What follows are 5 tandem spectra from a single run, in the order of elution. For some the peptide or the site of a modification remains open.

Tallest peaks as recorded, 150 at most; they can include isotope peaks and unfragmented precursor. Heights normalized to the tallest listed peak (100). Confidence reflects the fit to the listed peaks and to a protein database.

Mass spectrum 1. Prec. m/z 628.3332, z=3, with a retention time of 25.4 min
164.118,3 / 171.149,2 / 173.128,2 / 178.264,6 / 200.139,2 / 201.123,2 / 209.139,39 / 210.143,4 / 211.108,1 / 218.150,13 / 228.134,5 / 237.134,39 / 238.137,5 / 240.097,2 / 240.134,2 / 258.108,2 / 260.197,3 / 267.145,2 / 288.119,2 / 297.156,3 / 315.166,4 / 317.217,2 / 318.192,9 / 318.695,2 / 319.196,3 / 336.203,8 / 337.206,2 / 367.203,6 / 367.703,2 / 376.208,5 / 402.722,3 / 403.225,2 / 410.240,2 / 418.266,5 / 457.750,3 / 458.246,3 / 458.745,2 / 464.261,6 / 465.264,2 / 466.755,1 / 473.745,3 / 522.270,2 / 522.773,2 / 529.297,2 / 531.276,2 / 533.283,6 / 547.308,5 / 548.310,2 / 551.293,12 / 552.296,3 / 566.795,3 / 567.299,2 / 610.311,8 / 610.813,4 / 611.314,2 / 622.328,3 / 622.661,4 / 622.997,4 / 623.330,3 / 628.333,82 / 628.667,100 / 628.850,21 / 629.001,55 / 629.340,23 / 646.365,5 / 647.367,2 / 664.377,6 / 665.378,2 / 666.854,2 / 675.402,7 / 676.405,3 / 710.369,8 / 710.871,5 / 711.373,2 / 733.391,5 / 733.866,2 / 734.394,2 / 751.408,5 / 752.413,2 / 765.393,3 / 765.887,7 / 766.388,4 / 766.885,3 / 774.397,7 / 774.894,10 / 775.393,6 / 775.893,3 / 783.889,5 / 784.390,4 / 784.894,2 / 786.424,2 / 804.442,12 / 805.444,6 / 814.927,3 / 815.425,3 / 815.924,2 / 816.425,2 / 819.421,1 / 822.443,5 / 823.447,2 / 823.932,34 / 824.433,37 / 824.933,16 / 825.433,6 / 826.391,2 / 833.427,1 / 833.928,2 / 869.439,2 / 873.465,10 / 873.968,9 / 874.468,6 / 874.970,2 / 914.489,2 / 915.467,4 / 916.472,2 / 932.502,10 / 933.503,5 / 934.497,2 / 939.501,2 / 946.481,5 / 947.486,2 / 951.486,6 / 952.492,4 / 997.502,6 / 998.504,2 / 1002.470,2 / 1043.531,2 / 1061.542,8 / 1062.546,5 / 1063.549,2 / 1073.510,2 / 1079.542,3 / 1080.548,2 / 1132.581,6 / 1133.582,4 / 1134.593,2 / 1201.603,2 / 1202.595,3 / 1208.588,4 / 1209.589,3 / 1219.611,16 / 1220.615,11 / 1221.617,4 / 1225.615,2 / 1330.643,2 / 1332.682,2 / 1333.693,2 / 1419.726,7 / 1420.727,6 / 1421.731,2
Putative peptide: KPHTSLTTAASPVSTSAGGI
Probability correct: 35%
Also possible: none close
Matched peaks: 228.13 [y3-H2O], 267.15 [b5-H2O²⁺], 464.26 [b4], 465.26 [b4 iso1], 533.28 [b5-H2O], 551.29 [b5], 552.30 [b5 iso1], 622.33 [prec-H2O³⁺], 622.66 [prec-NH3³⁺], 623.00 [prec-NH3³⁺ iso1], 623.33 [prec-NH3³⁺ iso2], 628.33 [prec³⁺], 628.67 [prec³⁺ iso1], 629.00 [prec³⁺ iso2], 629.34 [prec³⁺ iso3], 646.37 [b6-H2O], 647.37 [b6-H2O iso1], 664.38 [b6], 665.38 [b6 iso1], 774.89 [b16-H2O²⁺], 775.39 [b16-H2O²⁺ iso1], 775.89 [b16-H2O²⁺ iso2], 819.42 [b17²⁺], 946.48 [y11], 947.49 [y11 iso1], 1201.60 [y14-H2O], 1219.61 [y14], 1220.62 [y14 iso1], 1221.62 [y14 iso2], 1332.68 [y15], 1333.69 [y15 iso1], 1419.73 [y16], 1420.73 [y16 iso1], 1421.73 [y16 iso2]

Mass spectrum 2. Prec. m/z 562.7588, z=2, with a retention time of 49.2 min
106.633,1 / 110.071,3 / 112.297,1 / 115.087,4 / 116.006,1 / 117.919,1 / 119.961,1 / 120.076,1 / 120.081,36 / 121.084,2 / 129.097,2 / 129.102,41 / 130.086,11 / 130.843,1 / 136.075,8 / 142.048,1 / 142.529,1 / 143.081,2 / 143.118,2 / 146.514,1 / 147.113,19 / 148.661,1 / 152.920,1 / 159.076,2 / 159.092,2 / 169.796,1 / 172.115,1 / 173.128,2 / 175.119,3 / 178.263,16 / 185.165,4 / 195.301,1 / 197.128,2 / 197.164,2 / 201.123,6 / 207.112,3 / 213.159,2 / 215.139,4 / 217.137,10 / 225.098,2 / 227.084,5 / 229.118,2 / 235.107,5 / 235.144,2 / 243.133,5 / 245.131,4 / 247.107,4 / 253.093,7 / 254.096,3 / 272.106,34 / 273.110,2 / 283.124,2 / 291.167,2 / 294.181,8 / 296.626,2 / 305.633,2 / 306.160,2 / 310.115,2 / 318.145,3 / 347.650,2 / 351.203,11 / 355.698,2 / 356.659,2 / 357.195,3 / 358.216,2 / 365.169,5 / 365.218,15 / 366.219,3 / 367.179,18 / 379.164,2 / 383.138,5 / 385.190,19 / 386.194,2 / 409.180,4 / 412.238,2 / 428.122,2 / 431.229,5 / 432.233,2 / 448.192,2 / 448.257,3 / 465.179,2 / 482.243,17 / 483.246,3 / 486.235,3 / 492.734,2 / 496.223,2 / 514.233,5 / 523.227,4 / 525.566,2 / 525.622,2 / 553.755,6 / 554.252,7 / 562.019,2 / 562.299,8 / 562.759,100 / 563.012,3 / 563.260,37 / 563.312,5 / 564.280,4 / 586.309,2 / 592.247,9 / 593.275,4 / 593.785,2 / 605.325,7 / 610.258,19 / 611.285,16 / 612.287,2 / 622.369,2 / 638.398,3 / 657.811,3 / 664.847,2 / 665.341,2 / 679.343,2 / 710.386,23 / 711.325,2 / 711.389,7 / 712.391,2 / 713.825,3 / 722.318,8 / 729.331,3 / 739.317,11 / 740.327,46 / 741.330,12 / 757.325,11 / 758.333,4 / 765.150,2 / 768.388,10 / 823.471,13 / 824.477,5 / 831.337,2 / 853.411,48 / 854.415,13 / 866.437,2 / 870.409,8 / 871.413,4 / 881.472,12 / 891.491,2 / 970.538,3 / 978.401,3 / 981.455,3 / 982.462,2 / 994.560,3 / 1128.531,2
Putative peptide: C[Pyro-carbamidomethyl]KLEEMGFK
Probability correct: 75%
Also possible: none close
Matched peaks: 120.08 [immonium F], 121.08 [immonium F iso1], 129.10 [y1-H2O], 130.09 [y1-NH3], 147.11 [y1], 215.14 [int LE-CO], 243.13 [int LE], 272.11 [b2], 273.11 [b2 iso1], 294.18 [y2], 351.20 [y3], 357.20 [a3], 367.18 [b3-H2O], 385.19 [b3], 386.19 [b3 iso1], 465.18 [int EMGF], 482.24 [y4], 483.25 [y4 iso1], 486.24 [a4], 496.22 [b4-H2O], 514.23 [b4], 553.76 [prec-H2O²⁺], 554.25 [prec-H2O²⁺ iso1], 562.76 [prec²⁺], 563.26 [prec²⁺ iso1], 593.28 [y5-H2O], 611.29 [y5], 612.29 [y5 iso1], 722.32 [y6-H2O], 740.33 [y6], 741.33 [y6 iso1], 831.34 [b7], 853.41 [y7], 854.42 [y7 iso1], 978.40 [b8]

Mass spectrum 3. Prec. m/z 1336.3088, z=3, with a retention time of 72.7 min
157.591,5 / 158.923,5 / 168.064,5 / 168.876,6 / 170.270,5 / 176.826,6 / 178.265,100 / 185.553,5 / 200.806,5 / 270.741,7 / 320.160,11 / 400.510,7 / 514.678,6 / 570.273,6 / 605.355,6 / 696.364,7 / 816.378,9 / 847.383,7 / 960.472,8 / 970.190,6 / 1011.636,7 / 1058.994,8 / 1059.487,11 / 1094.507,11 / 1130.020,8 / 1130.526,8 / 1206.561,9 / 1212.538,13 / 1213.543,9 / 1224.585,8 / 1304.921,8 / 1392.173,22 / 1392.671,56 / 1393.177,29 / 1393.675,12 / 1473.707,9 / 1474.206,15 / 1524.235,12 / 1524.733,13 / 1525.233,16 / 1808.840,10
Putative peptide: VYGAPETELTYPTNIVAAPLAEEEHVSSATSITEC[Carbamidomethyl]D[Methyl]K
Probability correct: 20%
Also possible: VYGAPETELTYPTNIVAAPLAEEEHVSSATSITE[Methyl]C[Carbamidomethyl]DK (confidence 15%)
Matched peaks, assuming the first: 320.16 [b3], 570.27 [int PETEL], 847.38 [b8], 960.47 [b9], 1058.99 [y19²⁺], 1059.49 [y19²⁺ iso1], 1094.51 [y20²⁺], 1130.02 [y21²⁺], 1130.53 [y21²⁺ iso1], 1206.56 [b11-H2O], 1212.54 [y11], 1213.54 [y11 iso1], 1224.59 [b11], 1392.17 [y26²⁺], 1392.67 [y26²⁺ iso1], 1393.18 [y26²⁺ iso2], 1393.68 [y26²⁺ iso3], 1473.71 [y27²⁺], 1474.21 [y27²⁺ iso1], 1524.24 [y28²⁺], 1524.73 [y28²⁺ iso1], 1525.23 [y28²⁺ iso2], 1808.84 [y33²⁺]

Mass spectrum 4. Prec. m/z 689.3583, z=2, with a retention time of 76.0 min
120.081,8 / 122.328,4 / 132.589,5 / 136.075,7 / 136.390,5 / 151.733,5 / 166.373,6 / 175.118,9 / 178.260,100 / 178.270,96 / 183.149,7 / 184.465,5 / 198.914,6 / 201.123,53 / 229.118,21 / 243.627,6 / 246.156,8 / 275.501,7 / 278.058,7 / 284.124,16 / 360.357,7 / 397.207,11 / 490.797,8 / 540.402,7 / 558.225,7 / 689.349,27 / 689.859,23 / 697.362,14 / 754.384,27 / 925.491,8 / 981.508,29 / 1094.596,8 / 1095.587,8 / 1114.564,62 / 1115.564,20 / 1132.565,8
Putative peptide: PGELGGLGPGPAEAR
Probability correct: 90%
Also possible: none close
Mods: none | Formula: C59H96N18O20 | Calculated monoisotopic mass: 1376.7048 Da | Precursor mass error: -2.0 ppm | Bond coverage: 6 of 14 | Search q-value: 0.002 | From protein: Solute carrier family 8 member A2 (SLC8A2, A0A0A0MXD4) | Location: 453-467 | Termini: one end was not made by the enzyme | Order taken from the database: P1-E3, G5-L7, P9-E13
Matched peaks: 175.12 [y1], 246.16 [y2], 284.12 [b3], 397.21 [b4], 697.36 [y7], 754.38 [y8], 981.51 [y11], 1094.60 [y12], 1132.57 [b13]

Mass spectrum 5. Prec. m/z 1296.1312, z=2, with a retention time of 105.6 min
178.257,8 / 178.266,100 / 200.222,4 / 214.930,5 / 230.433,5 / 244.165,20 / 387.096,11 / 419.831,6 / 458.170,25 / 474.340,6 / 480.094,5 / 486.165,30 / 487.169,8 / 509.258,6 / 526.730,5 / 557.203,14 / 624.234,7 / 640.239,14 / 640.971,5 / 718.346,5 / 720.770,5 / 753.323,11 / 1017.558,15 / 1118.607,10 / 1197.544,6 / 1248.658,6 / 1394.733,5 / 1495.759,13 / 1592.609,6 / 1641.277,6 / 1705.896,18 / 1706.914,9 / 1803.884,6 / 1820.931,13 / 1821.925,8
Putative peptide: C[Carbamidomethyl]EN[Ammonia-loss]VATLDPITFETPESFISLPK
Probability correct: 40%
Also possible: none close
Matched peaks: 244.17 [y2], 387.10 [b3], 458.17 [a4], 486.17 [b4], 487.17 [b4 iso1], 557.20 [b5], 640.24 [b6-H2O], 753.32 [b7-H2O], 1017.56 [y9], 1118.61 [y10], 1197.54 [b11], 1495.76 [y13], 1705.90 [y15], 1706.91 [y15 iso1], 1820.93 [y16], 1821.93 [y16 iso1]

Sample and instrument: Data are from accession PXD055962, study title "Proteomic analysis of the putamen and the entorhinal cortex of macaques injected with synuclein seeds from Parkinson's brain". Conditions of this sample: organism: Papio (baboon). Proteins were cut into peptides with trypsin. Which instrument and fragmentation? Orbitrap Fusion Lumos and HCD.